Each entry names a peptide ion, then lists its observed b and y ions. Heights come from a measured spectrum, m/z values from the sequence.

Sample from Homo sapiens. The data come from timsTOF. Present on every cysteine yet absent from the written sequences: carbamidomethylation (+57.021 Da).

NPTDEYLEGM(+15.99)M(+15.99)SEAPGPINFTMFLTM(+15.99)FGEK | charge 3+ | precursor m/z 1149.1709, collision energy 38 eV
480.245[72] "y4"
627.281[60] "y5"
720.284[38] "b6"
728.328[100] "y6"
833.368[40] "b7"
841.412[47] "y7"
846.412[92] "y14²⁺"
923.449[80] "y16²⁺"
958.968[68] "y17²⁺"
962.410[62] "b8"
988.481[38] "y8"
1019.432[41] "b9"
1023.489[64] "y18²⁺"
1067.005[72] "y19²⁺"
1119.521[64] "y9"
1166.467[59] "b10"
1367.637[54] "y11"
1400.534[44] "b12"
1600.614[61] "b14"

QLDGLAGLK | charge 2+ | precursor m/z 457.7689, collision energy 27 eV
317.218[56] "y3"
388.255[40] "y4"
414.198[35] "b4"
501.340[57] "y5"
558.361[40] "y6"
673.388[100] "y7"
786.472[56] "y8"

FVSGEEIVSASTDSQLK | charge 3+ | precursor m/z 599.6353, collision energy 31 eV
334.176[68] "b3"
475.287[64] "y4"
520.240[37] "b5"
590.314[52] "y5"
649.283[80] "b6"
691.362[48] "y6"
762.367[60] "b7"
778.394[100] "y7"
849.431[25] "y8"
861.435[45] "b8"
936.463[83] "y9"
948.467[22] "b9"
1035.532[30] "y10"
1148.616[45] "y11"

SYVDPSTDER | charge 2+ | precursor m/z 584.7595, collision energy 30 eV
304.162[39] "y2"
350.171[43] "b3"
520.236[27] "y4"
607.268[41] "y5"
704.321[80] "y6"
819.348[100] "y7"
918.416[38] "y8"

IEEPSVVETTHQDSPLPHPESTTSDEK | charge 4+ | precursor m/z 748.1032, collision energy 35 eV
243.134[32] "b2"
372.177[97] "b3"
469.229[59] "b4"
478.214[42] "y4"
579.262[77] "y5"
762.862[100] "y14²⁺"
767.342[47] "y7"
825.386[55] "b15²⁺"
884.405[60] "y16²⁺"
993.437[50] "y9"
1130.496[62] "y10"
1168.038[72] "y21²⁺"
1217.572[63] "y22²⁺"
1261.088[68] "y23²⁺"

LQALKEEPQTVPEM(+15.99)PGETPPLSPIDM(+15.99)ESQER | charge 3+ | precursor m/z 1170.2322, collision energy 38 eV
519.252[87] "y4"
604.267[100] "y10²⁺"
757.861[96] "y13²⁺"
795.330[25] "y6"
808.385[47] "y14²⁺"
812.451[52] "b7"
910.357[67] "y7"
947.467[87] "b17²⁺"
949.944[69] "y17²⁺"
1037.563[50] "b9"
1046.517[76] "b19²⁺"
1120.494[31] "y9"
1136.509[81] "y20²⁺"
1138.610[44] "b10"
1195.101[35] "b22²⁺"
1237.679[46] "b11"
1514.716[9] "y13"
1610.809[23] "b14"
1615.763[34] "y14"
1667.789[69] "b30²⁺"

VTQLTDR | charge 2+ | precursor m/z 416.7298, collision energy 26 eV
290.146[61] "y2"
391.194[44] "y3"
504.278[38] "y4"
632.336[100] "y5"
733.384[58] "y6"

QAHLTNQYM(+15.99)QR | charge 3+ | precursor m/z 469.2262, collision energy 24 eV
303.178[43] "y2"
450.213[57] "y3"
450.246[11] "b4"
551.294[49] "b5"
613.276[96] "y4"
616.280[48] "b10²⁺"
665.337[76] "b6"
741.335[46] "y5"
793.395[100] "b7"
956.425[52] "y7"
956.458[44] "b8"

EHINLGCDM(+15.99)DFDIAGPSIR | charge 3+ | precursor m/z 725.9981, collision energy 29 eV
267.109[15] "b2"
375.235[31] "y3"
470.203[76] "b8²⁺"
472.288[61] "y4"
529.309[100] "y5"
543.721[41] "b9²⁺"
600.346[56] "y6"
601.234[91] "b10²⁺"
607.320[60] "b5"
664.341[12] "b6"
674.768[46] "b11²⁺"
713.430[28] "y7"
732.282[75] "b12²⁺"
756.827[59] "y13²⁺"
788.824[32] "b13²⁺"
824.343[40] "b14²⁺"
824.372[52] "b7"
828.457[32] "y8"
841.879[53] "y15²⁺"
852.853[29] "b15²⁺"
939.399[18] "b8"
975.526[10] "y9"
1086.434[22] "b9"
1090.553[20] "y10"
1201.461[23] "b10"
1348.530[30] "b11"
1463.557[16] "b12"
1576.641[5] "b13"

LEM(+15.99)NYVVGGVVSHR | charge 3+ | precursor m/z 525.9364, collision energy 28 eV
299.177[11] "y5²⁺"
356.198[10] "y7²⁺"
390.169[8] "b3"
399.210[31] "y3"
405.733[11] "y8²⁺"
455.267[11] "y9²⁺"
498.278[25] "y4"
504.212[6] "b4"
536.799[12] "y10²⁺"
593.820[9] "y11²⁺"
597.347[9] "y5"
654.368[44] "y6"
667.276[7] "b5"
667.338[1] "y12²⁺"
711.390[100] "y7"
731.859[14] "y13²⁺"
766.344[19] "b6"
810.458[64] "y8"
865.412[4] "b7"
909.526[10] "y9"
922.434[6] "b8"
979.455[9] "b9"
1072.590[10] "y10"
1078.524[5] "b10"

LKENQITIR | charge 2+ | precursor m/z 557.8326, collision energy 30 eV
389.251[40] "y3"
485.272[17] "b4"
502.335[42] "y4"
613.330[52] "b5"
630.393[39] "y5"
726.414[27] "b6"
744.436[37] "y6"
827.462[26] "b7"
873.479[100] "y7"
1001.574[34] "y8"

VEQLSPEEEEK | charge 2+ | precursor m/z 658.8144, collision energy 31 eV
229.118[92] "b2"
357.177[45] "b3"
470.261[66] "b4"
557.293[28] "b5"
760.336[64] "y6"
847.368[100] "y7"
960.452[71] "y8"
1088.511[74] "y9"

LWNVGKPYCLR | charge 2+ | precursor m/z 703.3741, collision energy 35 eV
300.171[64] "b2"
414.214[100] "b3"
448.234[54] "y3"
513.282[53] "b4"
611.297[69] "y4"
708.350[76] "y5"
836.445[72] "y6"
893.466[36] "y7"
992.535[53] "y8"
1106.578[31] "y9"

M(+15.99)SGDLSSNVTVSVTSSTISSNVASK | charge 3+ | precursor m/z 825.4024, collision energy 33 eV
305.182[60] "y3"
404.250[50] "y4"
407.123[81] "b4"
518.293[52] "y5"
605.325[57] "y6"
607.239[38] "b6"
692.357[64] "y7"
805.441[61] "y8"
906.489[43] "y9"
907.383[50] "b9"
993.521[57] "y10"
1008.430[52] "b10"
1080.553[100] "y11"
1107.499[38] "b11"
1181.601[20] "y12"
1293.599[9] "b13"
1367.701[38] "y14"
1669.759[16] "b17"